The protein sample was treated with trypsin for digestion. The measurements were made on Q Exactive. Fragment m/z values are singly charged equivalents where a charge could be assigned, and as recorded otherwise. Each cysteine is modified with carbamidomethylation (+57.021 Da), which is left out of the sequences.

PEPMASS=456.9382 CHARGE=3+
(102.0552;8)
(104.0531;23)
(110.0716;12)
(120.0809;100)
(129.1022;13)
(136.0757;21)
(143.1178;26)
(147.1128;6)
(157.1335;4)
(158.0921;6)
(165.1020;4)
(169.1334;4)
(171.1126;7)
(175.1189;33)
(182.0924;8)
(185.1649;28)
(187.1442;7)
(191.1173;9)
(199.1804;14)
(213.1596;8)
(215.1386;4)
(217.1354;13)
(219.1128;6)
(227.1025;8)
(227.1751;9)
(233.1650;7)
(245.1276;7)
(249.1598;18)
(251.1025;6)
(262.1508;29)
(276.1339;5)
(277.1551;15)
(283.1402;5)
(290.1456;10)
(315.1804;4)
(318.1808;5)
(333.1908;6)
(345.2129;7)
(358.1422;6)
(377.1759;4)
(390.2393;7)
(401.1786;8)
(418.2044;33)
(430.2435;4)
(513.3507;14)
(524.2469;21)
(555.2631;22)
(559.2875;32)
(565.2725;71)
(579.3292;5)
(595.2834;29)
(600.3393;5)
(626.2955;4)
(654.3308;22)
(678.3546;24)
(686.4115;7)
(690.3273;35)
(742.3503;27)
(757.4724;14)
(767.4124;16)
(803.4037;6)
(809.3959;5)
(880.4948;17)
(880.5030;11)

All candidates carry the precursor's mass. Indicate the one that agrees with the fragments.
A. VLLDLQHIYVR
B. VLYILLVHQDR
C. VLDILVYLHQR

Answer B: VLYILLVHQDR.

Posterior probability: 99%
Peak identities:
175.1189	y1
290.1456	y2
418.2044	y3
555.2631	y4
654.3308	y5
767.4124	y6
880.5030	y7
213.1596	b2
158.0921	y1-NH3
401.1786	y3-NH3
185.1649	a2
390.2393	LYI internal
110.0716	imm(H)
136.0757	imm(Y)